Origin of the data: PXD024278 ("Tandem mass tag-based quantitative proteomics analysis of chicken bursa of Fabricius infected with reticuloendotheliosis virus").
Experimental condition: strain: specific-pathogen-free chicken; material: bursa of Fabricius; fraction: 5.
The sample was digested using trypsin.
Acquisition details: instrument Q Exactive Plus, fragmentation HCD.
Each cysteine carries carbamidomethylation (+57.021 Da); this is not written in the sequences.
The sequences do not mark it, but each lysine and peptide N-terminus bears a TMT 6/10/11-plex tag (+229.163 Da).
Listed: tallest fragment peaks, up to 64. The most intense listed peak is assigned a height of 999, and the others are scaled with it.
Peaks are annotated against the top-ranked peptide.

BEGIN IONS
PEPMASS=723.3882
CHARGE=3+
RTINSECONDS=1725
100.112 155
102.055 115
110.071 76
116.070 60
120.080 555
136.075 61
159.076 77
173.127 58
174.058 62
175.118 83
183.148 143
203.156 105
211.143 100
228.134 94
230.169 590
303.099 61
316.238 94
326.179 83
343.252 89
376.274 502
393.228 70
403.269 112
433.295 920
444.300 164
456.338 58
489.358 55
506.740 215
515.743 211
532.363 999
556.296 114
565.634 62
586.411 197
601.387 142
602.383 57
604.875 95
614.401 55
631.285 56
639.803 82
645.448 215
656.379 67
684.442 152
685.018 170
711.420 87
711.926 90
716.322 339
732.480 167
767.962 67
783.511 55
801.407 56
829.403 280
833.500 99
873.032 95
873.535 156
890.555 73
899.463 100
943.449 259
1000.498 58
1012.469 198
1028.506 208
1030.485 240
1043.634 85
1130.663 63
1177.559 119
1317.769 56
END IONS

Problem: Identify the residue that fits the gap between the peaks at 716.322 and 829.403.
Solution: The difference is 113.081, which corresponds to leucine or isoleucine (L/I), residue mass 113.084.

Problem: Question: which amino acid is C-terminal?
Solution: The residue is lysine (K).

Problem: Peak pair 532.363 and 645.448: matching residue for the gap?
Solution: For a gap of 113.085, the match is leucine or isoleucine (L/I), with residue mass 113.084.

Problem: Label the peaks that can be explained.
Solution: 376.274: y1 | 433.295: y2 | 532.363: y3 | 645.448: y4 | 732.480: y5 | 890.555: y7 | 393.228: b1 | 556.296: b2 | 716.322: b3 | 829.403: b4 | 943.449: b5 | 1030.485: b6 | 1177.559: b7 | 873.535: y7-17 | 1012.469: b6-18 | 801.407: a4 | 159.076: int(TG) | 228.134: int(IN) | 120.080: Imm-F | 136.075: Imm-Y | 230.169: intact tag

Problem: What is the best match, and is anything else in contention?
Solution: YYCINSFTGTSIVGK, very strong

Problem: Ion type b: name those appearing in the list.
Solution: b1, b2, b3, b4, b5, b6 and b7.

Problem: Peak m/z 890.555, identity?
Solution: m/z 890.555 is due to y7, that is, the last 7 residues (GTSIVGK), charge 1+.